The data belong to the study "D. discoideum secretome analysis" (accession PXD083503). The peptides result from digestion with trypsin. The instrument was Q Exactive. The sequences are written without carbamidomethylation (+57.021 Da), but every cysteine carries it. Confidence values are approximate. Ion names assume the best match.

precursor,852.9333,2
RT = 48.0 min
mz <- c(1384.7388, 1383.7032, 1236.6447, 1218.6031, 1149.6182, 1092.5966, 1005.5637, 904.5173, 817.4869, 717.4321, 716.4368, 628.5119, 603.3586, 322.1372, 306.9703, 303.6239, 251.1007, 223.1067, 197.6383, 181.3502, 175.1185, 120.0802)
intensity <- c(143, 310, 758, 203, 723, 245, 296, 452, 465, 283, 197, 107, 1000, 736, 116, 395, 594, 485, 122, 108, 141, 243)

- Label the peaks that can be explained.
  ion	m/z
imm(F)	120.0802
y1	175.1185
a2	223.1067
b2	251.1007
b3	322.1372
y5	603.3586
y6	716.4368
y7	817.4869
y8	904.5173
y9	1005.5637
y10	1092.5966
y11	1149.6182
y12	1236.6447

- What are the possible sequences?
  SYAFSGSTSTLPAFIR
Confidence: near certain, 99%
Alternative assignments: n/a

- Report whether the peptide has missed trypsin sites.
  Count: 0.